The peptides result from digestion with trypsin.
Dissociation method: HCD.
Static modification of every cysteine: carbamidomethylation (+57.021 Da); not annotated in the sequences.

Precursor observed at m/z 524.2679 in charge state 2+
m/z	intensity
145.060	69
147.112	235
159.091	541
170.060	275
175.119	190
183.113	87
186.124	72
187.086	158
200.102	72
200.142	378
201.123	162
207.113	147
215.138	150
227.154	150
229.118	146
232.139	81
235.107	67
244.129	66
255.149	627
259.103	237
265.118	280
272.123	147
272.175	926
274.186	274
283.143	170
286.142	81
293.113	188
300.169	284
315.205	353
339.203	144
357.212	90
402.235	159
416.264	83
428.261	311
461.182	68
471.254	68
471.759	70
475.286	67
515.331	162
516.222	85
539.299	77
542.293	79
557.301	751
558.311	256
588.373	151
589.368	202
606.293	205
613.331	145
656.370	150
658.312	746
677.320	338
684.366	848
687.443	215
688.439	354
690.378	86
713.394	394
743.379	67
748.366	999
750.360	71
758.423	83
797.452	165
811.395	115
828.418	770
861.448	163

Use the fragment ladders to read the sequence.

The 2+ precursor at m/z 524.2679 corresponds to a neutral mass of 1046.521 Da.

Start at 19.018 (water plus a proton) and follow the y series from the C-terminus:
y1 147.112: +128.094 = K
y3 315.205: +168.093 = maybe A + P; order not shown
y4 402.235: +87.030 = S
y6 606.293: +204.058 = maybe G + M(+15.99); order not shown
y7 677.320: +71.027 = A
y8 748.366: +71.046 = A
y9 861.448: +113.082 = L/I
Beyond the last y ion, up to the whole peptide (MH+): 186.08 = W

Together the steps give WLAA(204.058 Da)S(168.093 Da)K, with each open stretch written as its mass. L stands for leucine or isoleucine, which have the same mass.

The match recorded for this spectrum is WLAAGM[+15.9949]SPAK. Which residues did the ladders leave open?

204.058 = GM[+15.9949] (calculated 204.057)
168.093 = PA (calculated 168.090)
Total: 1046.522 Da calculated, 1046.521 Da from the precursor.

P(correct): 99%
Identified fragments:
147.11 y1
159.09 W immonium
200.10 internal-AAG
201.12 y2-NH3
272.18 a2
300.17 b2
315.21 y3
402.24 y4
542.29 y6-CH4SO
606.29 y6
613.33 y7-CH4SO
677.32 y7
684.37 y8-CH4SO
748.37 y8
797.45 y9-CH4SO
861.45 y9
Looks chimeric with: SGNVVIATGVK (2+), giving b2 145.06, b3 259.10, y5 475.29, y6 588.37, y7 687.44